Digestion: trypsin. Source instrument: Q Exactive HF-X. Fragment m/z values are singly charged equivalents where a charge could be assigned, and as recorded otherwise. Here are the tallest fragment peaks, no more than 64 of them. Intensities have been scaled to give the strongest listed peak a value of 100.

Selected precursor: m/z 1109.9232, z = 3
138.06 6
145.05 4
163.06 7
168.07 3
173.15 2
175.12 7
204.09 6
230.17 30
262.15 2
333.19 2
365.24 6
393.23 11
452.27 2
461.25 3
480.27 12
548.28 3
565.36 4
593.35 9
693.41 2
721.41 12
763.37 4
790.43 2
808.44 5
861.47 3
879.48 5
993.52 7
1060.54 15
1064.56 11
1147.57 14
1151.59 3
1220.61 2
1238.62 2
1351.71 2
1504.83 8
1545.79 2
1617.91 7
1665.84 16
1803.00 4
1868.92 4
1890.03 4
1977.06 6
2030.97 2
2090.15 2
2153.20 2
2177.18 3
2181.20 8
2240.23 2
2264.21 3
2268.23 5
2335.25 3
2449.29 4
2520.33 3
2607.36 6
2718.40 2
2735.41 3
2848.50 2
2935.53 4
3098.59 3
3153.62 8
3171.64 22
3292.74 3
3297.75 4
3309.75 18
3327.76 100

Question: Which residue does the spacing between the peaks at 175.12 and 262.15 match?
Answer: For a gap of 87.03, the match is serine (S), with residue mass 87.03.

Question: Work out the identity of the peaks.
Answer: [(175.12, "y1 +R"), (262.15, "y2 +S"), (333.19, "y3 +A"), (461.25, "y4 +Q"), (548.28, "y5 +S"), (763.37, "y7 +SQ"), (1060.54, "y10 +PSL"), (1147.57, "y11 +S"), (1504.83, "y12 +K[TMT6plex]"), (1617.91, "y13 +L"), (1803.00, "y15 +GQ"), (1890.03, "y16 +S"), (1977.06, "y17 +S"), (2090.15, "y18 +L"), (2177.18, "y19 +S"), (2264.21, "y20 +S"), (2335.25, "y21 +A"), (2449.29, "y22 +N"), (2520.33, "y23 +A"), (2607.36, "y24 +S"), (2735.41, "y25 +Q"), (2848.50, "y26 +L"), (2935.53, "y27 +S"), (393.23, "b1 +[TMT6plex]-Y"), (480.27, "b2 +S"), (593.35, "b3 +L"), (721.41, "b4 +Q"), (808.44, "b5 +S"), (879.48, "b6 +A"), (993.52, "b7 +N"), (1064.56, "b8 +A"), (1151.59, "b9 +S"), (1238.62, "b10 +S"), (1351.71, "b11 +L"), (2181.20, "b17"), (2268.23, "b18 +S"), (2718.40, "y25-NH3"), (790.43, "b5-H2O"), (861.47, "b6-H2O"), (1220.61, "b10-H2O"), (365.24, "a1"), (452.27, "a2"), (565.36, "a3"), (693.41, "a4"), (2153.20, "a17"), (2240.23, "a18"), (3327.76, "prec"), (230.17, "intact tag")]

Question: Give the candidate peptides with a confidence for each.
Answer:
#1 [TMT6plex]-YSLQSANASSLSSGQLK[TMT6plex]SPSLSQSQASR [0.99]

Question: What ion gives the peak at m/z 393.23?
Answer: At m/z 393.23 the ion is b1, which denotes the first residue (Y), charge 1+.

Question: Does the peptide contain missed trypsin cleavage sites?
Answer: Cleavage was missed after K17, for a total of 1.

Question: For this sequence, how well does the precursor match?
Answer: Calculated m/z: 1109.9230; error: +0.2 ppm.

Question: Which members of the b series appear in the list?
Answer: b1, b2, b3, b4, b5, b6, b7, b8, b9, b10, b11, b17 and b18.